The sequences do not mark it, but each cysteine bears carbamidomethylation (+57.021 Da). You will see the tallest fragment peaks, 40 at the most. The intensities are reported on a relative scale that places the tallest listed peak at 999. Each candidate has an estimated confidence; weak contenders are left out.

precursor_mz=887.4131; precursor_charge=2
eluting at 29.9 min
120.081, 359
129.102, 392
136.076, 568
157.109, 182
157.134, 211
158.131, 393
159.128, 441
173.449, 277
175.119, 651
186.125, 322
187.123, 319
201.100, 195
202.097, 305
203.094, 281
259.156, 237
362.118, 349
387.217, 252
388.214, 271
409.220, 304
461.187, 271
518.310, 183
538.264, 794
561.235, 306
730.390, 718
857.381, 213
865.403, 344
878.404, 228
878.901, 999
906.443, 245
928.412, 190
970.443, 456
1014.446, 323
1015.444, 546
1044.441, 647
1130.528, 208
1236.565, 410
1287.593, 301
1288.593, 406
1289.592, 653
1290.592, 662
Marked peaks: [(120.081, "immonium F"), (136.076, "immonium Y"), (157.109, "y1-H2O"), (175.119, "y1"), (409.220, "y3"), (518.310, "b4"), (538.264, "y4"), (730.390, "b6"), (878.404, "parent-H2O²⁺"), (878.901, "parent-NH3²⁺"), (1044.441, "y8"), (1236.565, "b10")]
Assignment: RFLTPDNYNDEAYR
Estimated confidence: 0.90
Chemical formula: C78H112N22O26 | Calculated monoisotopic mass: 1772.8118 Da | Precursor mass error: -0.1 ppm | Share of listed intensity explained: 39% | Backbone bonds with an ion: 5 of 13 | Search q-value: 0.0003 | Measured neutral mass: 1772.812 Da

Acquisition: The sample: organism: mouse cecal microbiota; treatment: 100% U-13C glucose labelling; medium: deoxygenated M9 medium with 0.3 g/L sodium thioglycolate; setting: anaerobic incubation. Proteolysis: trypsin. Tandem mass spectra were obtained on Orbitrap Fusion Lumos by means of HCD fragmentation.